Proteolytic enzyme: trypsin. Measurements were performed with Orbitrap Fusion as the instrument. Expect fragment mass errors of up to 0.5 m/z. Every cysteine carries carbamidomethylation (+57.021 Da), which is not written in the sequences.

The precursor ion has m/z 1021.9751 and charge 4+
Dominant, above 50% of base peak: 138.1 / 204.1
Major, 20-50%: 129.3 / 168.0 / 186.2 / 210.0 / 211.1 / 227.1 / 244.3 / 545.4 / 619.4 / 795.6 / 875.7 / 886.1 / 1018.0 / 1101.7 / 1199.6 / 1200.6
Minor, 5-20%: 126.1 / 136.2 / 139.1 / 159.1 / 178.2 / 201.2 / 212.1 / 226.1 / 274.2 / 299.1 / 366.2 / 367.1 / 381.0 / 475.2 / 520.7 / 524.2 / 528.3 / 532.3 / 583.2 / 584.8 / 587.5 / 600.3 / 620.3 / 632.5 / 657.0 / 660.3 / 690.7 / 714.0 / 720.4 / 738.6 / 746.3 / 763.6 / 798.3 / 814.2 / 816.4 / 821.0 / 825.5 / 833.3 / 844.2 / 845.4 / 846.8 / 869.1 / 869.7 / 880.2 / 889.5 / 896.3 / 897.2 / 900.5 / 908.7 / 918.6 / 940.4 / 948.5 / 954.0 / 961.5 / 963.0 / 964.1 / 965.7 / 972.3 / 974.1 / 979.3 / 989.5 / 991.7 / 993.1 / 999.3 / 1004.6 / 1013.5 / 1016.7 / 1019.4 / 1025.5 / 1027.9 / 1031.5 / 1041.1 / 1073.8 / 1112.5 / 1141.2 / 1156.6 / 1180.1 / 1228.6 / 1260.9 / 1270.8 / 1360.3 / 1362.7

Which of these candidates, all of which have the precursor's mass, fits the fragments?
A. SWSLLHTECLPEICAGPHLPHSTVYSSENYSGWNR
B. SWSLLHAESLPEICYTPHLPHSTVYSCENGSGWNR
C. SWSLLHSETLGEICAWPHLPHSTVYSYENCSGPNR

The peptide is SWSLLHTECLPEICAGPHLPHSTVYSSENYSGWNR (A). Matches (b and y ions) = 23 for A, 14 for B and 10 for C.

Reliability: 99%
Ion assignments: 136.2: imm. Y; 159.1: imm. W; 274.2: b2; 475.2: y3; 532.3: y4; 619.4: y5; 620.3: y5 isotope; 825.5: b7; 896.3: y7; 999.3: y17^2; 1025.5: y8; 1101.7: b19^2; 1112.5: y9; 1180.1: y21^2; 1199.6: y10; 1200.6: y10 isotope; 1362.7: y11